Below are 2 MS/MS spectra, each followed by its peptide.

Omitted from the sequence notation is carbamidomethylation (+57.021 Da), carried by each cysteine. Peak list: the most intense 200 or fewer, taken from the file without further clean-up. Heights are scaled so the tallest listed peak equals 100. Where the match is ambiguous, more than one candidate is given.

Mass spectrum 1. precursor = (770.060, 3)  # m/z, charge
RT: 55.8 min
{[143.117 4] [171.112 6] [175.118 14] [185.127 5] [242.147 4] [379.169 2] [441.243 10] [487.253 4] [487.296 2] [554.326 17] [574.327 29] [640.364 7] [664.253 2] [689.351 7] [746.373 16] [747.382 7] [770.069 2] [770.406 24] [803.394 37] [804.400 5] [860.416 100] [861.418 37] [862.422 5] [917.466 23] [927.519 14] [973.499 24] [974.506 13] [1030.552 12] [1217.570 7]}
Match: VAKALSEGDMFSVIGGGDSAAAVR (good)
Formula: C98H162N28O34S
Explained peaks: y1 175.118; y5 487.296; y6 574.327; y7 689.351; y8 746.373; y9 803.394; y10 860.416; y11 973.499; y11++ 487.253; b2 171.112; a2 143.117; int AL 185.127; int AAV 242.147; y8 M+1 747.382; y9 M+1 804.400; y10 M+1 861.418; y10 M+2 862.422; y11 M+1 974.506

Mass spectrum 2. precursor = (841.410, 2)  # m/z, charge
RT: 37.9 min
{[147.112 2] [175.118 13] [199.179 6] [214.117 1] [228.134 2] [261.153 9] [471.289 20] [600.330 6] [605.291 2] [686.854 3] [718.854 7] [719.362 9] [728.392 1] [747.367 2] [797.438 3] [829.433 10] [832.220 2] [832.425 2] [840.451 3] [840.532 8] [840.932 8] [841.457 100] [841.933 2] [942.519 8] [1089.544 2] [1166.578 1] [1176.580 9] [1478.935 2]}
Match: STGPYSM[Oxidation]ITQQ[Deamidated]PLGGK (good)
Formula: C72H116N18O26S
Explained peaks: y1 147.112; y3 261.153; y5 471.289; y6 600.330; y7 728.392; y8 829.433; y9 942.519; y10 1089.544; y11 1176.580; y13++ 718.854; y14++ 747.367; y13-CH4SO++ 686.854; int LGG 228.134; y13++ M+1 719.362

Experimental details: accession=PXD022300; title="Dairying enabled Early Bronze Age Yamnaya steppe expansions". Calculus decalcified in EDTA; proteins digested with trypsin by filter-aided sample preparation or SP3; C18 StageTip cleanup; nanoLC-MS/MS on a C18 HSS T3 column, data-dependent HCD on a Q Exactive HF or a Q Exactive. Conditions of this sample: organism: Homo sapiens; material: dental calculus (ancient). The enzyme used for digestion was trypsin. Measured on Q Exactive HF.